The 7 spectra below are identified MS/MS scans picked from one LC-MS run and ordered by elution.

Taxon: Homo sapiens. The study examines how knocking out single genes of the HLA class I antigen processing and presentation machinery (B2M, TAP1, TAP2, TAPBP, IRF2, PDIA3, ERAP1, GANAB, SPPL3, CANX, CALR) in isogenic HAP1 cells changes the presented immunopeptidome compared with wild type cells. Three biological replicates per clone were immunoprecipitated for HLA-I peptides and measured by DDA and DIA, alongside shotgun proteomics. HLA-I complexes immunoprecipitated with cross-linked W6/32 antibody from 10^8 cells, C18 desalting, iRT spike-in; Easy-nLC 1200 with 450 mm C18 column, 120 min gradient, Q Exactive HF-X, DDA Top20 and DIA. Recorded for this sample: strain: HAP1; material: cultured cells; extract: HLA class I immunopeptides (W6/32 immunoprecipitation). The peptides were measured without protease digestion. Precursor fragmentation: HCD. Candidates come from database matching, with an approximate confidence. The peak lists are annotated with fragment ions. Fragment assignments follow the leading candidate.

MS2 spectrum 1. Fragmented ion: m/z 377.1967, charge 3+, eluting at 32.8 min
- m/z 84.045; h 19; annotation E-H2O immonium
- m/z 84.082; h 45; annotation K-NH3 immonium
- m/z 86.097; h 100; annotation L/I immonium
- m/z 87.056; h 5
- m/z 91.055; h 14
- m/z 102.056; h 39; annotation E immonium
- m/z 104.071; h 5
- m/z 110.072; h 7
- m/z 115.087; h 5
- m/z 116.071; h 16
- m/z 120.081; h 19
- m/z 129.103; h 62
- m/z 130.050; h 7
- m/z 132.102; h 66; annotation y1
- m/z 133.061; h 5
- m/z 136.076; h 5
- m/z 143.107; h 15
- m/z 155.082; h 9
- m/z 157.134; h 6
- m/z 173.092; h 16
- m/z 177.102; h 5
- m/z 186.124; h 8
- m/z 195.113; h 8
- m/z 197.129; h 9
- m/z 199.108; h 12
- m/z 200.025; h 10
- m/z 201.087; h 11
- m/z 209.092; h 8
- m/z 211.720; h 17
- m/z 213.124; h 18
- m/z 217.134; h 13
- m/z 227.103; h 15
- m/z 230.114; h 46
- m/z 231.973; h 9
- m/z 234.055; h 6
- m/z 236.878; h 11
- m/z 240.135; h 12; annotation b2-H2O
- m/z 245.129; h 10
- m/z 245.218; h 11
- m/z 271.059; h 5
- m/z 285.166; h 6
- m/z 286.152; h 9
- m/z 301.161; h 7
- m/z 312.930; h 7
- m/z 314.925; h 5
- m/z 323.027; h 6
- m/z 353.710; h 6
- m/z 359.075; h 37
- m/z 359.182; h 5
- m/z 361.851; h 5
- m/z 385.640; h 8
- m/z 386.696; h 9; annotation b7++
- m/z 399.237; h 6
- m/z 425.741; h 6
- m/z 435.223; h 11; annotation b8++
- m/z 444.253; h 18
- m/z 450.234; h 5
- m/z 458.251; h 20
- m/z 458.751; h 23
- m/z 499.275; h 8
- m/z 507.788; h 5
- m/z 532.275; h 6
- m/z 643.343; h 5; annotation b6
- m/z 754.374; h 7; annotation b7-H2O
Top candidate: KEAEGKEPEL [90%]

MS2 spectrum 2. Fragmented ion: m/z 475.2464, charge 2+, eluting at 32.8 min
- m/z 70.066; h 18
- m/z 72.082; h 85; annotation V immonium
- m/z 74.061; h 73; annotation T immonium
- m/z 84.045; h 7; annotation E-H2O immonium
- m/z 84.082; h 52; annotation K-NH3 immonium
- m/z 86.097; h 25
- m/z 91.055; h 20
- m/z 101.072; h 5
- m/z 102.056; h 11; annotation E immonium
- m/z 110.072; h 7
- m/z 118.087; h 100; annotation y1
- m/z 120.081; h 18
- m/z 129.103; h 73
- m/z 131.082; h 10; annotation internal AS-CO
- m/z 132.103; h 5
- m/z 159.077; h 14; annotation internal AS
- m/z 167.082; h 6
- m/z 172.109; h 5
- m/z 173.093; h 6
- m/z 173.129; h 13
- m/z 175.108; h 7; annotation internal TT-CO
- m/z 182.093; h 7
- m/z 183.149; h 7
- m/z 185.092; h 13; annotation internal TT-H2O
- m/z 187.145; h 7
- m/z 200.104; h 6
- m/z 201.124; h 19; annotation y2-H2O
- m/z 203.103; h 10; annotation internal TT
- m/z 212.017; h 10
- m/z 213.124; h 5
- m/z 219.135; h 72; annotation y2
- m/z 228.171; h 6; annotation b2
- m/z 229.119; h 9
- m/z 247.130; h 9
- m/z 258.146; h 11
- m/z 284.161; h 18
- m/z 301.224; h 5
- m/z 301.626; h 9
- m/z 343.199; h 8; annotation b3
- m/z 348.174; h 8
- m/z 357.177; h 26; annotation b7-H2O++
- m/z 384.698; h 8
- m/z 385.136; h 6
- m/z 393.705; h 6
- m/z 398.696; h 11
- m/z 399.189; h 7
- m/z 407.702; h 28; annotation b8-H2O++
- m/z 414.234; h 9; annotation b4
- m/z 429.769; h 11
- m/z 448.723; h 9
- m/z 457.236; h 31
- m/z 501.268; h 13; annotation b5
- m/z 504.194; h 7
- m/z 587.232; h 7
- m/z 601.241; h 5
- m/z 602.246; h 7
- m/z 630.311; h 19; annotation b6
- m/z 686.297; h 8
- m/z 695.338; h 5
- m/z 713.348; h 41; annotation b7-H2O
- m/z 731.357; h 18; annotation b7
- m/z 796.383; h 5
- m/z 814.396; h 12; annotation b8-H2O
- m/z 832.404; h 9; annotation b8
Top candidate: KVDASETTV [99%]

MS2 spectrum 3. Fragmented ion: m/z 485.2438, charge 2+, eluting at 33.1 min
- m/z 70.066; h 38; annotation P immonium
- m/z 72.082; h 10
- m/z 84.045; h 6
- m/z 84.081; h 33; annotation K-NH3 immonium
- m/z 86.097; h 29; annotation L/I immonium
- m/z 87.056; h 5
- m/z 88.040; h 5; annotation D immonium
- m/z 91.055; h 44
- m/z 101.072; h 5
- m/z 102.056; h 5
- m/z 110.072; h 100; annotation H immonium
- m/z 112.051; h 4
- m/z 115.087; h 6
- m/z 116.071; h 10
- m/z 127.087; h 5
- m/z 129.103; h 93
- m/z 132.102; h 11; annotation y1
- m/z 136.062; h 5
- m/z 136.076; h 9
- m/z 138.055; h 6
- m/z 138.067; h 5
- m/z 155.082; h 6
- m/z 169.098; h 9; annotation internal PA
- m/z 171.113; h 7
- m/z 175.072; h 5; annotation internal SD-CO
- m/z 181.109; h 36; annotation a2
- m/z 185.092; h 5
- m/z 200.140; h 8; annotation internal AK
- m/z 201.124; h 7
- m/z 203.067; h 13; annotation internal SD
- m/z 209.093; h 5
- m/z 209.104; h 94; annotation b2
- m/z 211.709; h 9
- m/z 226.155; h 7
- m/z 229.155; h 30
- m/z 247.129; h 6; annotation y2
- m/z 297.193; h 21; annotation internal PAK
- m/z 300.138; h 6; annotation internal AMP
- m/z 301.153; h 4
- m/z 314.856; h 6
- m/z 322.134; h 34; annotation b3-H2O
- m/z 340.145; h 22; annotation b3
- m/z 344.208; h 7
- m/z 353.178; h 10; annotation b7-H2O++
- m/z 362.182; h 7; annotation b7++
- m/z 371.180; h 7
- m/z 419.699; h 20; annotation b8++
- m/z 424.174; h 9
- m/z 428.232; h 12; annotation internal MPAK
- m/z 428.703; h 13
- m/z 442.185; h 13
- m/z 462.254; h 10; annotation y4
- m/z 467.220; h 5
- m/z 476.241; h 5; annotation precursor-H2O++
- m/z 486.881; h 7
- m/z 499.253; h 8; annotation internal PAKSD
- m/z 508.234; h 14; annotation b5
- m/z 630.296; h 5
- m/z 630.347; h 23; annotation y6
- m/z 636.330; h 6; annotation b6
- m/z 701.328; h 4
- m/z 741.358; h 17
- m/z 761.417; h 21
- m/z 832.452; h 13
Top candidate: HAMPAKSDL [99%]

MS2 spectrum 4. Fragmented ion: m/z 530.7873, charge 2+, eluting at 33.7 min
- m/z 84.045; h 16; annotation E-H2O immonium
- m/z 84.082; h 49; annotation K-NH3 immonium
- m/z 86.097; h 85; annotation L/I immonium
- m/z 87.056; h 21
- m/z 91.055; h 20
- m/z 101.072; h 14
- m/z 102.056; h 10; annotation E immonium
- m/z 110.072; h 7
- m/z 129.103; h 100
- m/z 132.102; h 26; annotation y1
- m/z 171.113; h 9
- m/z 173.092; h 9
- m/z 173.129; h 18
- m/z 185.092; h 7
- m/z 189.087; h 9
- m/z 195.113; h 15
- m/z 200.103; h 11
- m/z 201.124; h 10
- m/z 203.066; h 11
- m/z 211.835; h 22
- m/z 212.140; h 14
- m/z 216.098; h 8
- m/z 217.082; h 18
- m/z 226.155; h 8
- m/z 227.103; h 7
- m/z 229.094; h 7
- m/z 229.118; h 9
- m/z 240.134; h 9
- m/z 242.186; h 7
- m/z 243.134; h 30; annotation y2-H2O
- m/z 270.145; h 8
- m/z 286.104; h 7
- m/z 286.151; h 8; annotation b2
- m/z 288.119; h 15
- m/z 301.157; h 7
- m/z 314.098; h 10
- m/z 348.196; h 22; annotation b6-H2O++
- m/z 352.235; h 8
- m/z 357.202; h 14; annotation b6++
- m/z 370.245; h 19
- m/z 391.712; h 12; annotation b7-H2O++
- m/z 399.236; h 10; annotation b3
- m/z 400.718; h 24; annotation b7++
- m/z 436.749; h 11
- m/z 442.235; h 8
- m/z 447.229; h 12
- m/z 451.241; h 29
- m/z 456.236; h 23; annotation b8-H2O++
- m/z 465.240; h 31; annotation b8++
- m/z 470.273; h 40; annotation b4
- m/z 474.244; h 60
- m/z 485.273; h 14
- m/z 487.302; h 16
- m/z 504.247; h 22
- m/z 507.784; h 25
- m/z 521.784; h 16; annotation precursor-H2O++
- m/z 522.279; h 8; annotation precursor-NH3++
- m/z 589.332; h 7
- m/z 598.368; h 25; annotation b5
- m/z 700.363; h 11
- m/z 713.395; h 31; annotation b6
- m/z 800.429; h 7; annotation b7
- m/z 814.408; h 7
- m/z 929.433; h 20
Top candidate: RELAKDSEL [99%]

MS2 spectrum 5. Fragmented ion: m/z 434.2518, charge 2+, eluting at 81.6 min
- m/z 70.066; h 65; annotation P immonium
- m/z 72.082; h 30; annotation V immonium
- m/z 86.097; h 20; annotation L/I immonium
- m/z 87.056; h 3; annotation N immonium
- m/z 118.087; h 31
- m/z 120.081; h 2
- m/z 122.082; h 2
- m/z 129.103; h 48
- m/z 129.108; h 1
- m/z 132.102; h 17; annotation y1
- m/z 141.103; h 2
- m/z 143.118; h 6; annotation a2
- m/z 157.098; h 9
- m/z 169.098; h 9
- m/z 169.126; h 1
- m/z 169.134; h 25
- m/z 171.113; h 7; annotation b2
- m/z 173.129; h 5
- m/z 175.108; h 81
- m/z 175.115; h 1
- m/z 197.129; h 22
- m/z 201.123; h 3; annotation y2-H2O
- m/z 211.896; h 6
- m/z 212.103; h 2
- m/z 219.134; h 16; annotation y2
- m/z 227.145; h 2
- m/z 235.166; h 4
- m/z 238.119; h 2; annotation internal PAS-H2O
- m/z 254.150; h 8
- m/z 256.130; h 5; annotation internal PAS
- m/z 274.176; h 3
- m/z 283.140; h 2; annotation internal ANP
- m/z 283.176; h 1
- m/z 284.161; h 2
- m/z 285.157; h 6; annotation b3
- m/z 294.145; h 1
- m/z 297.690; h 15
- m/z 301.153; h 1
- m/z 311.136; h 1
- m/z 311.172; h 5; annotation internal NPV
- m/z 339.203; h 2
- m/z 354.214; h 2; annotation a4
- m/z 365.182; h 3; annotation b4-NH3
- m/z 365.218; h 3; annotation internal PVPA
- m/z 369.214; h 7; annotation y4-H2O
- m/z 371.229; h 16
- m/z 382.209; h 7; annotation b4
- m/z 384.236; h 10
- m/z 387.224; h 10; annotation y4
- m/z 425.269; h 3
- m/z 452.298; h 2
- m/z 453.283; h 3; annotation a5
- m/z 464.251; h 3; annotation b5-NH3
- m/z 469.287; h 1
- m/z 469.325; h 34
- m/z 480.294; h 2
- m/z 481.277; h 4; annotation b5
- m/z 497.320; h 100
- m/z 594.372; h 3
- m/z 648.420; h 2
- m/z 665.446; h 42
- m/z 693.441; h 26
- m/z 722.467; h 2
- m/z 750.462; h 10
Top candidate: VANPVPASL [99%]

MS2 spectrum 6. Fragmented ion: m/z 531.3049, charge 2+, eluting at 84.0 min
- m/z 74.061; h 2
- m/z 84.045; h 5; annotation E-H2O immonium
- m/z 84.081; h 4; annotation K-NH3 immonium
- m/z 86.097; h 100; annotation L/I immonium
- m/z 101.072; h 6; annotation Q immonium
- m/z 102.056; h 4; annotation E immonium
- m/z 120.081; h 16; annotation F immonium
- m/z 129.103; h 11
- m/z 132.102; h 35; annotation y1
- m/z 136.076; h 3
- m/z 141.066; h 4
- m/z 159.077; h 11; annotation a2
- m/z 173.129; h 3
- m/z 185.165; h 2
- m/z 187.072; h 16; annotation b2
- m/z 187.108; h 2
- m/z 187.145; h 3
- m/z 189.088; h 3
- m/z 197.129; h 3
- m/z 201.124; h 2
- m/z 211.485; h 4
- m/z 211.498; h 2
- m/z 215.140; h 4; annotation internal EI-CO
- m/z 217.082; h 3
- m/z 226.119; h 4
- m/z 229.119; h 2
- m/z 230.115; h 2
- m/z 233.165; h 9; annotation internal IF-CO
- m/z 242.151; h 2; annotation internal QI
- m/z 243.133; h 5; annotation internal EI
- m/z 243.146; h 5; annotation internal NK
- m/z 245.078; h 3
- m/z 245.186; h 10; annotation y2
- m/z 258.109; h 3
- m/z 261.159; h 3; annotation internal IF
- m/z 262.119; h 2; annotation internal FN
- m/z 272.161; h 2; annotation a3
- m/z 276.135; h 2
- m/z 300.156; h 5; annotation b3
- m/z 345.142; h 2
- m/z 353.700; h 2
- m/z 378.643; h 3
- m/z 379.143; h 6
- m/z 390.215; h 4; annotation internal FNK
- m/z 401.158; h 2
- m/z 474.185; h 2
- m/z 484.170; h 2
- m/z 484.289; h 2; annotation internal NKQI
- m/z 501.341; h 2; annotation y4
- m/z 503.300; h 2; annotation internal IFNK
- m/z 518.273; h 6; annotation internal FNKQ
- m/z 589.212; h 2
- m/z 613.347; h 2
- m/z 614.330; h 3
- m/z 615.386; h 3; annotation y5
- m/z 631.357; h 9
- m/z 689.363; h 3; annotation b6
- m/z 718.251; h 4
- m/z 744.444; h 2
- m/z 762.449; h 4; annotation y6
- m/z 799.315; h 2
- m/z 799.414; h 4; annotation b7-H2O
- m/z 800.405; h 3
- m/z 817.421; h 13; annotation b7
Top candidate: GEIFNKQIL [99%]

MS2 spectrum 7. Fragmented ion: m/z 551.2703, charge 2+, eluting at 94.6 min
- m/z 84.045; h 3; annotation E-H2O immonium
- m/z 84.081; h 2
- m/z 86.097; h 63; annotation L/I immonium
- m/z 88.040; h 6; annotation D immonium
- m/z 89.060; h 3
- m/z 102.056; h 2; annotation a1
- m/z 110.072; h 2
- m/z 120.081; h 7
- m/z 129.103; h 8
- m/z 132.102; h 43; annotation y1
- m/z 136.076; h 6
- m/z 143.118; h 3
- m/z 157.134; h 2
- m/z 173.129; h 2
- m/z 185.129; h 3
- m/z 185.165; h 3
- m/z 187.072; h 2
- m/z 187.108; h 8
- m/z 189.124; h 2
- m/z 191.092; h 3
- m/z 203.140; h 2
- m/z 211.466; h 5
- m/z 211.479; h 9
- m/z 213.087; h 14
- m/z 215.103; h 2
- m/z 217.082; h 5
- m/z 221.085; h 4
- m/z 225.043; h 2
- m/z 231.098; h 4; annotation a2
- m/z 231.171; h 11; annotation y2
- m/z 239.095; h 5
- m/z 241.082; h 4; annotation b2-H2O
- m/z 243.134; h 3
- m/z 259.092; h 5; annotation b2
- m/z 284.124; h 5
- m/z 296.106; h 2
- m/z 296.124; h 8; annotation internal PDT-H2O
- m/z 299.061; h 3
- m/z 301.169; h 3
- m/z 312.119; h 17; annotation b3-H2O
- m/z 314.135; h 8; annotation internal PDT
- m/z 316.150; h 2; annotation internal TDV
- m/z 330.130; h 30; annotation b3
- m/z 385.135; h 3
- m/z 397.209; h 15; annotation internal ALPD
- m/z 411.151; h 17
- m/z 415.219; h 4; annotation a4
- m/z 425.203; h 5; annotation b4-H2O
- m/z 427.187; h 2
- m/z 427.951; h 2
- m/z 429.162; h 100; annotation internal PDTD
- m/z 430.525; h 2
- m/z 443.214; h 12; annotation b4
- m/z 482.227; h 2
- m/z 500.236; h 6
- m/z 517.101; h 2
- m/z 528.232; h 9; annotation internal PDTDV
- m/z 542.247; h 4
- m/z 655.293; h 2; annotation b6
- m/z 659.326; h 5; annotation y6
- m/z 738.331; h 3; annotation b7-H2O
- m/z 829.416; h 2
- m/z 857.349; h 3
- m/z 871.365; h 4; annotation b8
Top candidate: EEALPDTDVL [99%]